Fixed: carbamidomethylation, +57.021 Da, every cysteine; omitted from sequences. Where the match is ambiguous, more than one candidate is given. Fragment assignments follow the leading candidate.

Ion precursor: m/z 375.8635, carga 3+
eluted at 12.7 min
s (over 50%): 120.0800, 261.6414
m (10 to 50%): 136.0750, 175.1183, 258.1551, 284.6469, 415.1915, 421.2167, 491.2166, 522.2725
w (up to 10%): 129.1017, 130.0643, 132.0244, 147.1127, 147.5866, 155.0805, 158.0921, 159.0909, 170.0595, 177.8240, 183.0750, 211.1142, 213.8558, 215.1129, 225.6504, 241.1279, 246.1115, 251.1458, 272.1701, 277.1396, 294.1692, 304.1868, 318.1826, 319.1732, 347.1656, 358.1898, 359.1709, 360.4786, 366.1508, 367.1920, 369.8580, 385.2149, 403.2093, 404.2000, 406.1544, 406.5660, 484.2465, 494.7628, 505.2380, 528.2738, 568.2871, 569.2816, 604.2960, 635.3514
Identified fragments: 175.12 [y_1 +R]; 319.17 [y_3 +SG]; 491.22 [y_5 +DG]; 246.11 [y_5^2]; 604.30 [y_6 +L]; 494.76 [y_9^2 +RLD]; 294.17 [b_2 +HR]; 147.59 [b_2^2]; 522.27 [b_4 +LD]; 261.64 [b_4^2]; 635.35 [b_5 +L]; 318.18 [b_5^2]; 404.20 [b_7^2 +DG]; 158.09 [y_1-17]; 215.11 [y_2-17]; 358.19 [y_4-18]; 359.17 [y_4-17]; 277.14 [b_2-17]; 367.19 [b_6-17^2]; 369.86 [parent-18^3]; 385.21 [internal RLD]
Potential peptides:
#1 HRLDLDGSGR (confident)
Modifications: none; Molecular formula: C45H76N18O16; Precursor mass error: +0.0 ppm; Share of listed intensity explained: 45%; Bond coverage: 6 of 9; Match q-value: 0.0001; Protein match: Pre-mRNA-splicing factor ATP-dependent RNA helicase ddx-15 (ddx-15, Q20875); Position in protein: 5-14

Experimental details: Organism: Caenorhabditis elegans. Sample details: material: embryos; treatment: heat stress (26 °C); extract: GFP-Trap immunoprecipitation. Digested with trypsin. Mass spectrometer: Orbitrap Exploris 480. Fragmentation method: HCD.